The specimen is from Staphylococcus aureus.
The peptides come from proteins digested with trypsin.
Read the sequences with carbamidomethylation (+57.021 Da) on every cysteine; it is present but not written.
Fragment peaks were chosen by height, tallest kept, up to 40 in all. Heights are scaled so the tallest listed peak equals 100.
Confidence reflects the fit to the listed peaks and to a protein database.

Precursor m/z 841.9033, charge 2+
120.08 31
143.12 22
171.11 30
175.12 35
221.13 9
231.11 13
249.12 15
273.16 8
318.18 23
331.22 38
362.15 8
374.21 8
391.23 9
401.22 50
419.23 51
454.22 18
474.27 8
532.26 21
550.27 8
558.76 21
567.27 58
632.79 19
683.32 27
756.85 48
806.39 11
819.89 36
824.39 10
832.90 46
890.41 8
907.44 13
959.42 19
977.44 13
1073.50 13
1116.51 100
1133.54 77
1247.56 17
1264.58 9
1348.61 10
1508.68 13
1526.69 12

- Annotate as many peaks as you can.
  175.12: y1 +R
331.22: y2 +R
806.39: y6
907.44: y7 +T
454.22: y7(2+)
1133.54: y9 +PE
567.27: y9(2+)
1264.58: y10 +M
632.79: y10(2+)
683.32: y11(2+) +T
756.85: y12(2+) +F
171.11: b2 +AV
318.18: b3 +F
419.23: b4 +T
550.27: b5 +M
1508.68: b13
890.41: y7-NH3
1116.51: y9-NH3
558.76: y9-NH3(2+)
1247.56: y10-NH3
1348.61: y11-NH3
401.22: b4-H2O
532.26: b5-H2O
143.12: a2
391.23: a4
832.90: prec-H2O(2+)
221.13: int. FT-CO
231.11: int. FT-H2O
249.12: int. FT
120.08: imm F

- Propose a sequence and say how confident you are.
  AVFTMPETMSQERR (confidence 0.99)

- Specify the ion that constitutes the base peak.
  m/z 1116.51 is labelled y9-NH3, which refers to the last 9 residues (PETMSQERR), charge 1+ after loss of ammonia.

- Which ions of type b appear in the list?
  b2, b3, b4, b5 and b13.

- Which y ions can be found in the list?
  y1, y2, y6, y7, y9, y10, y11 and y12.

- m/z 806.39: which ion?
  mz=806.39; ion=y6; description=the last 6 residues (MSQERR), charge 1+